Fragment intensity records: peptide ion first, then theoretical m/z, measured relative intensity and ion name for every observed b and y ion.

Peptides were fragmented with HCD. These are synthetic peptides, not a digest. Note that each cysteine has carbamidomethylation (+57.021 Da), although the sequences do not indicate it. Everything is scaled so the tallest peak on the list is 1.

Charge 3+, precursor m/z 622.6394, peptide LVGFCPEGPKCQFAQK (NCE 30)
147.113 [0.11] "y1"
213.160 [0.20] "b2"
270.181 [0.05] "b3"
275.171 [0.05] "y2"
346.208 [0.04] "y3"
493.277 [0.03] "y4"
532.271 [0.05] "y9++"
645.319 [0.33] "y11++"
725.334 [0.24] "y12++"
798.869 [0.07] "y13++"
803.376 [0.03] "b7"
827.379 [1.00] "y14++"
876.913 [0.14] "y15++"
1006.514 [0.03] "y8"
1063.535 [0.07] "y9"
1289.631 [0.12] "y11"

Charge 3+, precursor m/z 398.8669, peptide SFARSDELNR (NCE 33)
145.085 [0.01] "y2++"
175.119 [0.13] "y1"
201.627 [0.01] "y3++"
231.627 [0.01] "b4++"
235.108 [0.04] "b2"
289.162 [0.07] "y2"
306.145 [0.01] "b3"
402.246 [0.09] "y3"
445.228 [0.05] "y7++"
462.246 [0.01] "b4"
480.746 [1.00] "y8++"
531.289 [0.11] "y4"
549.278 [0.01] "b5"
554.281 [0.23] "y9++"
646.315 [0.03] "y5"
664.305 [0.03] "b6"
733.348 [0.10] "y6"
793.348 [0.01] "b7"

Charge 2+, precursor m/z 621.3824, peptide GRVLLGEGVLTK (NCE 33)
147.113 [0.54] "y1"
214.130 [0.07] "b2"
248.160 [1.00] "y2"
298.698 [0.01] "b6++"
313.198 [0.03] "b3"
361.245 [0.36] "y3"
363.219 [0.04] "b7++"
391.730 [0.16] "b8++"
426.282 [0.07] "b4"
441.264 [0.07] "b9++"
460.313 [0.03] "y4"
497.806 [0.02] "b10++"
517.334 [0.11] "y5"
539.366 [0.13] "b5"
548.330 [0.08] "b11++"
592.872 [0.01] "y11++"
596.388 [0.08] "b6"
646.377 [0.02] "y6"
703.398 [0.11] "y7"
725.430 [0.24] "b7"
782.452 [0.82] "b8"
816.483 [0.07] "y8"
881.520 [1.00] "b9"
929.567 [0.04] "y9"
994.604 [0.55] "b10"
1028.635 [0.04] "y10"
1095.652 [0.17] "b11"

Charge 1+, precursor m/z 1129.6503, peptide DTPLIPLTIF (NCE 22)
314.135 [0.01] "b3"
380.218 [0.01] "y3"
427.219 [0.10] "b4"
540.303 [0.30] "b5"
590.355 [1.00] "y5"
637.356 [0.01] "b6"
703.439 [0.05] "y6"
750.440 [0.05] "b7"
851.487 [0.14] "b8"
913.576 [0.16] "y8"
964.571 [0.20] "b9"

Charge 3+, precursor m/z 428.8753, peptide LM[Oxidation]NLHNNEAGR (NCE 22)
175.119 [0.01] "y1"
232.140 [0.04] "y2"
261.127 [0.10] "b2"
273.635 [0.01] "y5++"
303.178 [0.17] "y3"
313.160 [0.05] "b5++"
330.657 [0.02] "y6++"
370.181 [0.07] "b6++"
375.170 [0.05] "b3"
399.186 [0.27] "y7++"
427.203 [0.05] "b7++"
432.220 [0.10] "y4"
455.728 [0.10] "y8++"
488.254 [0.02] "b4"
491.724 [0.06] "b8++"
512.750 [0.82] "y9++"
546.263 [0.12] "y5"
586.267 [1.00] "y10++"
625.313 [0.03] "b5"
660.306 [0.16] "y6"
739.356 [0.01] "b6"
797.365 [0.07] "y7"
853.398 [0.01] "b7"
910.449 [0.01] "y8"

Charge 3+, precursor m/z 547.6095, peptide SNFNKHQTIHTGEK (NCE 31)
147.113 [0.51] "y1"
202.082 [0.70] "b2"
276.155 [0.04] "y2"
286.145 [0.10] "y5++"
333.177 [0.12] "y3"
349.151 [0.15] "b3"
364.677 [0.06] "b6++"
428.707 [0.13] "b7++"
434.225 [0.37] "y4"
479.230 [0.10] "b8++"
525.770 [0.32] "y9++"
571.283 [0.47] "y5"
589.817 [0.25] "y10++"
646.839 [0.46] "y11++"
654.826 [0.05] "b11++"
684.367 [0.23] "y6"
720.373 [1.00] "y12++"
728.347 [0.10] "b6"
747.858 [0.19] "b13++"
777.395 [0.19] "y13++"
785.415 [0.29] "y7"
913.474 [0.20] "y8"
1050.533 [0.15] "y9"